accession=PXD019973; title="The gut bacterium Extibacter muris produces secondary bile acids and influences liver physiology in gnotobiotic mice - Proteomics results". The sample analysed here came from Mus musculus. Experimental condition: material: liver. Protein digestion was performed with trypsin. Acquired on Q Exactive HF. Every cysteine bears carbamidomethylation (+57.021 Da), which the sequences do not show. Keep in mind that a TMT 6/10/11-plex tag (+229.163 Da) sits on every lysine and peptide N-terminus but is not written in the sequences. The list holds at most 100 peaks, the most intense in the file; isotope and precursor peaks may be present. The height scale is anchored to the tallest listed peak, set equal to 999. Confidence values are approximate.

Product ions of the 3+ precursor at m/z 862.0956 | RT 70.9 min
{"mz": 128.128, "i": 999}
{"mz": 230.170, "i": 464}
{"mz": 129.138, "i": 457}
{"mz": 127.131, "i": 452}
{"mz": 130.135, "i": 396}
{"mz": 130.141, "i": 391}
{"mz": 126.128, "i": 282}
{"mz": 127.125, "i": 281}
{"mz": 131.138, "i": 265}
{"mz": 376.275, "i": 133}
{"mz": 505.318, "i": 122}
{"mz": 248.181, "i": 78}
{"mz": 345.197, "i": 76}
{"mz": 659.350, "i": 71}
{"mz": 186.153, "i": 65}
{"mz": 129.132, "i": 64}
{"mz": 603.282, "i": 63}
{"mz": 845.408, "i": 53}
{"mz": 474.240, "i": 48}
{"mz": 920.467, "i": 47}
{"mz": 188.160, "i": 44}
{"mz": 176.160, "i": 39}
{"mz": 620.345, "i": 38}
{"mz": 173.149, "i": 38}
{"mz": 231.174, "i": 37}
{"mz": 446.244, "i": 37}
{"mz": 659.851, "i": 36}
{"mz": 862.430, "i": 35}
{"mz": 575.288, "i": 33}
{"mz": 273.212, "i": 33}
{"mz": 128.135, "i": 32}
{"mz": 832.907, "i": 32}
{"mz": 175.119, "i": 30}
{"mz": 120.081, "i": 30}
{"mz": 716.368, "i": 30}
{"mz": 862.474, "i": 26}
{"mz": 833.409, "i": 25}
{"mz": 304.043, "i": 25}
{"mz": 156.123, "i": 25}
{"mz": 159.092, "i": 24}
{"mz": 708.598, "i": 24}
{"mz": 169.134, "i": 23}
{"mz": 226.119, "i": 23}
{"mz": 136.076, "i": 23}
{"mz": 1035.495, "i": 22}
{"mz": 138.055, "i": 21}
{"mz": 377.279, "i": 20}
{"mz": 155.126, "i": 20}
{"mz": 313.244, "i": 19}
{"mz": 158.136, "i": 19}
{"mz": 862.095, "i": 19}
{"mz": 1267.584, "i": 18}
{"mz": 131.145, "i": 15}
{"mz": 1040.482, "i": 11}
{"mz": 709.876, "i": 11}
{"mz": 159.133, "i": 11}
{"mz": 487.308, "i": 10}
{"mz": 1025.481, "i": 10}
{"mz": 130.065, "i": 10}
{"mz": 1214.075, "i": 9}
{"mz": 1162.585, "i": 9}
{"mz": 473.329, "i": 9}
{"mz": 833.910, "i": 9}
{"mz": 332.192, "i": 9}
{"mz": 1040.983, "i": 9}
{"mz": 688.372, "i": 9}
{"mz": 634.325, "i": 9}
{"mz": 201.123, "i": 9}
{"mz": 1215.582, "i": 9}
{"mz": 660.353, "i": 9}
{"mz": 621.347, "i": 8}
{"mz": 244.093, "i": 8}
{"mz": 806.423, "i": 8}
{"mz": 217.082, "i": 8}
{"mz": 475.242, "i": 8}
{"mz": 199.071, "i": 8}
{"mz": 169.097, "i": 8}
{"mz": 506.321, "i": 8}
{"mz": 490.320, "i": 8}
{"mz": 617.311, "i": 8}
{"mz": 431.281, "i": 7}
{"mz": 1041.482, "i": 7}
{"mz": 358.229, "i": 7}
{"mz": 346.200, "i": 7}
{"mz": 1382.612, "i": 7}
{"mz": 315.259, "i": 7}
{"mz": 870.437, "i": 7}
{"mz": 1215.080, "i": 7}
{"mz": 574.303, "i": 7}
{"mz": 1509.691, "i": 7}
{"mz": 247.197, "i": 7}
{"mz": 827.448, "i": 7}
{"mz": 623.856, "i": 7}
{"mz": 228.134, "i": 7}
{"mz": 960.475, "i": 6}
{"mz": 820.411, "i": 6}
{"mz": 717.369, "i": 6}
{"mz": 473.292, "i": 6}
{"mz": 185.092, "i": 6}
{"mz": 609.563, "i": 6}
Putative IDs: {"DEELEKDTMDNWDEK": "99%"}
Mods: only the fixed ones; Formula: C102[13C]12H177N22[15N]3O40S; Theoretical neutral mass: 2583.2619 Da; Backbone bonds with an ion: 14 of 14; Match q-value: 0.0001; Taxon: Mus musculus; Neutral mass: 2583.265 Da
Assigned peaks:
y1+ +K 376.275
y2+ +E 505.318
y3+ +D 620.345
y4+ +W 806.423
y5+ +N 920.467
y6+ +D 1035.495
y8+ +TM 1267.584
y9+ +D 1382.612
y10++ +K 870.437
b1+ +D 345.197
b2+ +E 474.240
b3+ +E 603.282
b4+ +L 716.368
b5+ +E 845.408
b7++ +KD 659.350
b8++ +T 709.876
b10++ +MD 832.907
b13++ +NWD 1040.482
y2-H2O+ 487.308
a2+ 446.244
a3+ 575.288
a4+ 688.372
p+++ 862.095
immonium W 159.092
intact tag 230.170
reporter ion 126.128
reporter ion 127.125
reporter ion 127.131
reporter ion 128.128
reporter ion 128.135
reporter ion 129.132
reporter ion 129.138
reporter ion 130.135
reporter ion 130.141
reporter ion 131.138
reporter ion 131.145
intact tag M+1 231.174
b1+ M+1 346.200
y1+ M+1 377.279
b2+ M+1 475.242
y2+ M+1 506.321
y3+ M+1 621.347
b7++ M+1 659.851
b7++ M+2 660.353
b4+ M+1 717.369
b10++ M+1 833.409
b10++ M+2 833.910
p+++ M+1 862.430
b13++ M+1 1040.983
b13++ M+2 1041.482